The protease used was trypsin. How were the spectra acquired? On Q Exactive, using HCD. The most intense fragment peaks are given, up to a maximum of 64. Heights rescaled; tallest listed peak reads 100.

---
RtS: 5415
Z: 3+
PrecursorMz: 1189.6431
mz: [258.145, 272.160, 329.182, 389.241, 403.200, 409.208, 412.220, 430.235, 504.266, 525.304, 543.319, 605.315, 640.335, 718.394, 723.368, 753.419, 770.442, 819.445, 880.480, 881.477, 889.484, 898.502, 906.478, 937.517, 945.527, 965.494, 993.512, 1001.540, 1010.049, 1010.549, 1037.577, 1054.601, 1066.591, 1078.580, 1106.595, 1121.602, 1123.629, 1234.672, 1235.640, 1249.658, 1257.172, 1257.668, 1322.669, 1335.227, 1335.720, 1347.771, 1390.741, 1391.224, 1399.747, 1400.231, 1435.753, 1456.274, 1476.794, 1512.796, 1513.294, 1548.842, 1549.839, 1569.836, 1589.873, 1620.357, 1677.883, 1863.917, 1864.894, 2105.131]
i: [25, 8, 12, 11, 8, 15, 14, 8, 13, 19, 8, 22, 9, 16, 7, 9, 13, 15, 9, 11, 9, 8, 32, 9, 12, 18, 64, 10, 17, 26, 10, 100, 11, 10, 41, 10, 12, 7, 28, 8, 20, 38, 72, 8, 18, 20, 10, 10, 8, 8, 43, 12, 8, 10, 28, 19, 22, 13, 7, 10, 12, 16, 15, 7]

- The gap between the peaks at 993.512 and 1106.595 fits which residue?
  Observed 113.083, residue mass 113.084, matched to leucine or isoleucine (L/I).

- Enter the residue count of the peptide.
  The peptide has 33 residues.

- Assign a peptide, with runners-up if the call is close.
  TGVATLNLQRPPVN(deam)SLNLEILSEISSTLTDLEK
Match probability: 0.95

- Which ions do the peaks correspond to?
  - 258.145: b3
- 272.160: int. VAT
- 329.182: b4
- 389.241: y3
- 409.208: int. PPVN(deam)
- 412.220: b5-18
- 430.235: b5
- 504.266: y4
- 525.304: b6-18
- 543.319: b6
- 605.315: y5
- 640.335: b7-17
- 718.394: y6
- 753.419: b8-17
- 770.442: b8
- 819.445: y7
- 881.477: b9-17
- 898.502: b9
- 906.478: y8
- 945.527: b18^2
- 993.512: y9
- 1001.540: b19-17^2
- 1010.049: b19^2
- 1010.549: b19^2+i
- 1037.577: b10-17
- 1054.601: b10
- 1066.591: b20^2
- 1106.595: y10
- 1235.640: y11
- 1257.172: y23^2
- 1257.668: y23^2+i
- 1322.669: y12
- 1335.227: y24^2
- 1335.720: y24^2+i
- 1347.771: b13
- 1390.741: y25-17^2
- 1435.753: y13
- 1512.796: y27^2
- 1513.294: y27^2+i
- 1548.842: y14
- 1549.839: b15
- 1677.883: y15
- 2105.131: y19

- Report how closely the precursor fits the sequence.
  The calculated m/z equals 1189.6436; accordingly, the error equals -0.4 ppm.

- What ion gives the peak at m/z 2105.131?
  m/z 2105.131 is labelled y19, which refers to the last 19 residues (SLNLEILSEISSTLTDLEK), charge 1+.

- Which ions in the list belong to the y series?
  y3, y4, y5, y6, y7, y8, y9, y10, y11, y12, y13, y14, y15, y19, y23, y24 and y27.

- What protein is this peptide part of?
  Enoyl-CoA delta isomerase 1, mitochondrial (PSYICH_LOCUS3937, A0A9P0CJ71), residues 34 to 66.